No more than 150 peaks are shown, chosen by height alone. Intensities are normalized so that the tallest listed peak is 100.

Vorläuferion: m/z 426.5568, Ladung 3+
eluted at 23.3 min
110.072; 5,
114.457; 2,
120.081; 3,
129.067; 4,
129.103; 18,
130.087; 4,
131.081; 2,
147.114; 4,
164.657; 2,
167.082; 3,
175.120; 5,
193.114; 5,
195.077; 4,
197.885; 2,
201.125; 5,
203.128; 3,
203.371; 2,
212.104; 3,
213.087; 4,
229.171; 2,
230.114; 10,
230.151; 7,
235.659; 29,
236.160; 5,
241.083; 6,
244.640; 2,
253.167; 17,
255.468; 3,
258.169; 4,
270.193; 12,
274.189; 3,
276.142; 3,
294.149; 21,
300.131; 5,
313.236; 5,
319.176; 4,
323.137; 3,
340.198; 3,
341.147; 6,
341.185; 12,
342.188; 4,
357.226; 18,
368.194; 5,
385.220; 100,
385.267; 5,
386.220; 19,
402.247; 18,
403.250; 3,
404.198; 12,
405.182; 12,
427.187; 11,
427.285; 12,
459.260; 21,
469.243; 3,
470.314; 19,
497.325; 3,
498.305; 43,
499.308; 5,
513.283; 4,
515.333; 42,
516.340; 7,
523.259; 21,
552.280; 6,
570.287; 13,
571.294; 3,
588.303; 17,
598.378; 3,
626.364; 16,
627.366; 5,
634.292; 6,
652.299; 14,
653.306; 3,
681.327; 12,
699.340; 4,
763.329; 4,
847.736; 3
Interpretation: LRDIQETQM[+15.9949]K
Confidence: very high
Elemental formula: C52H92N16O19S
Matched intensity: 60%
Organism: Homo sapiens
Neutral mass: 1276.649 Da
Residues the ladder does not order: L1-R2, T7-Q8
Ion assignments: {"129.103": "y1-H2O+", "130.087": "y1-NH3+", "147.114": "y1+", "193.114": "b3++", "212.104": "TQ-H2O internal", "230.114": "TQ internal", "230.151": "y2-CH4SO+", "253.167": "b2-NH3+", "270.193": "b2+", "294.149": "y2+", "357.226": "a3+", "368.194": "b3-NH3+", "385.220": "b3+", "386.220": "b3+ iso1", "404.198": "y3-H2O+", "405.182": "y3-NH3+", "459.260": "y4-CH4SO+", "470.314": "a4+", "498.305": "b4+", "499.308": "b4+ iso1", "513.283": "RDIQ internal", "523.259": "y4+", "588.303": "y5-CH4SO+", "626.364": "b5+", "627.366": "b5+ iso1", "634.292": "y5-H2O+", "652.299": "y5+", "653.306": "y5+ iso1", "763.329": "y6-NH3+"}

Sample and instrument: The material is from Homo sapiens. enzyme=trypsin. MS2 fragmentation method: HCD.